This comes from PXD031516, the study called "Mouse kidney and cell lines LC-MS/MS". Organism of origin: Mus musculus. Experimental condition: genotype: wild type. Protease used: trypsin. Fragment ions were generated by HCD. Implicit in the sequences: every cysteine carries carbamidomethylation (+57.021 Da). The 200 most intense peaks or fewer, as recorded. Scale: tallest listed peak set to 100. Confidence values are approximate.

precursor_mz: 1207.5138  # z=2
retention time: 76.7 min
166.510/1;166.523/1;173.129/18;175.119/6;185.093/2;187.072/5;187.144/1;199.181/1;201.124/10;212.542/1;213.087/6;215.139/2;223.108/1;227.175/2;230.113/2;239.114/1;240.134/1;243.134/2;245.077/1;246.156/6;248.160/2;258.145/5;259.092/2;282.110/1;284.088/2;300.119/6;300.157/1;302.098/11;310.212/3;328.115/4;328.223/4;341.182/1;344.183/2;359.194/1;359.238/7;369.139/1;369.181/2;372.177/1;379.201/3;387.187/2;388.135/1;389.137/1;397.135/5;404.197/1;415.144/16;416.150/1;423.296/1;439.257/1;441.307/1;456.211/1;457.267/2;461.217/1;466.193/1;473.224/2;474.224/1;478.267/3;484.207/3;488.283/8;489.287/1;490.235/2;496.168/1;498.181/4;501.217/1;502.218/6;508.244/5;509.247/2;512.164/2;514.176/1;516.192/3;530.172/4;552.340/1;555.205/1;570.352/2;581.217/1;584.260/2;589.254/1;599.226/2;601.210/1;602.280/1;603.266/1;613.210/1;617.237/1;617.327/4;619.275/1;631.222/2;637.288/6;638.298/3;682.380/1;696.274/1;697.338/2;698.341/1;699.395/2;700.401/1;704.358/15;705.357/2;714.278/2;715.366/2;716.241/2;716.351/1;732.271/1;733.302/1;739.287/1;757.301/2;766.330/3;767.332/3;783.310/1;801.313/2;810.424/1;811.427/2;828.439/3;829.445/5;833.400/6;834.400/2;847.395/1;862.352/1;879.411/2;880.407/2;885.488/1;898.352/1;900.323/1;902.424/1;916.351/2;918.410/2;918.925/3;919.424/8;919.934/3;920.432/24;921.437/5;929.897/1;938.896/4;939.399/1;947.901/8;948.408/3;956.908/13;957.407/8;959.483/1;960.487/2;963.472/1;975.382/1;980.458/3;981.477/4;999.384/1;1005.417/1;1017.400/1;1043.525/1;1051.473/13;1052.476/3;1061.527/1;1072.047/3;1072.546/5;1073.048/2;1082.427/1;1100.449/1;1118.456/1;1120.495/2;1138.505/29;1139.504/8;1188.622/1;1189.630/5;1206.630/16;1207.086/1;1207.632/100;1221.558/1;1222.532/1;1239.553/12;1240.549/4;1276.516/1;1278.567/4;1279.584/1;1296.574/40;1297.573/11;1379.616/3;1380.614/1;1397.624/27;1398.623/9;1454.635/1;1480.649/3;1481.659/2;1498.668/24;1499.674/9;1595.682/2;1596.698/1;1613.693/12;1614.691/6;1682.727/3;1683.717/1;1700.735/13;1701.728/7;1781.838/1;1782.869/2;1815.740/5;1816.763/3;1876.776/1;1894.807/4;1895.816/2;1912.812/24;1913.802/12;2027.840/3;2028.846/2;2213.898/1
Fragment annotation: 175.119 = y(1), 246.156 = y(2), 359.238 = y(3), 488.283 = y(4), 617.327 = y(5), 704.358 = y(6), 833.400 = y(7), 920.432 = y(8), 1051.473 = y(9), 1138.505 = y(10), 1239.553 = y(11), 1296.574 = y(12), 1397.624 = y(13), 1498.668 = y(14), 1613.693 = y(15), 1700.735 = y(16), 1912.812 = y(18), 956.908 = y(18)²⁺, 2027.840 = y(19), 2213.898 = y(21), 201.124 = b(2), 258.145 = b(3), 387.187 = b(4), 502.218 = b(5), 916.351 = b(9), 1017.400 = b(10), 1118.456 = b(11), 1276.516 = b(13), 902.424 = y(8)-H2O, 1120.495 = y(10)-H2O, 1222.532 = y(11)-NH3, 1278.567 = y(12)-H2O, 1379.616 = y(13)-H2O, 1480.649 = y(14)-H2O, 1595.682 = y(15)-H2O, 1682.727 = y(16)-H2O, 1894.807 = y(18)-H2O, 947.901 = y(18)-H2O²⁺, 1005.417 = y(19)-H2O²⁺, 240.134 = b(3)-H2O, 369.181 = b(4)-H2O, 484.207 = b(5)-H2O, 783.310 = b(8)-H2O, 999.384 = b(10)-H2O, 173.129 = a(2), 359.194 = a(4), 185.093 = internal DP-CO, 187.072 = internal GE, 213.087 = internal DP, 215.139 = internal EL-CO, 243.134 = internal EL, 245.077 = internal ED, 259.092 = internal EE, 282.110 = internal PDS-H2O, 284.088 = internal GED-H2O, 300.119 = internal PDS, 300.157 = internal LGE, 302.098 = internal GED, 328.115 = internal DPD, 372.177 = internal EEL, 415.144 = internal DPDS, 516.192 = internal PDSDT, 617.237 = internal PDSDTT, 416.150 = internal DPDS M+1, 489.287 = y(4) M+1, 705.357 = y(6) M+1, 834.400 = y(7) M+1, 921.437 = y(8) M+1, 948.408 = y(18)-H2O²⁺ M+1, 957.407 = y(18)²⁺ M+1, 1052.476 = y(9) M+1, 1139.504 = y(10) M+1, 1240.549 = y(11) M+1, 1297.573 = y(12) M+1, 1380.614 = y(13)-H2O M+1, 1398.623 = y(13) M+1, 1481.659 = y(14)-H2O M+1, 1499.674 = y(14) M+1, 1596.698 = y(15)-H2O M+1, 1614.691 = y(15) M+1, 1683.717 = y(16)-H2O M+1, 1701.728 = y(16) M+1, 1895.816 = y(18)-H2O M+1, 1913.802 = y(18) M+1, 2028.846 = y(19) M+1
Candidates, best first: {"SLGEDPDSDTTGTSMSESEELAR": "99%"}
Modifications: none | Chemical formula: C94H152N26O46S | Bonds covered: 20 of 22 | Organism: Mus musculus | Order taken from the database: S1-L2, P6-D7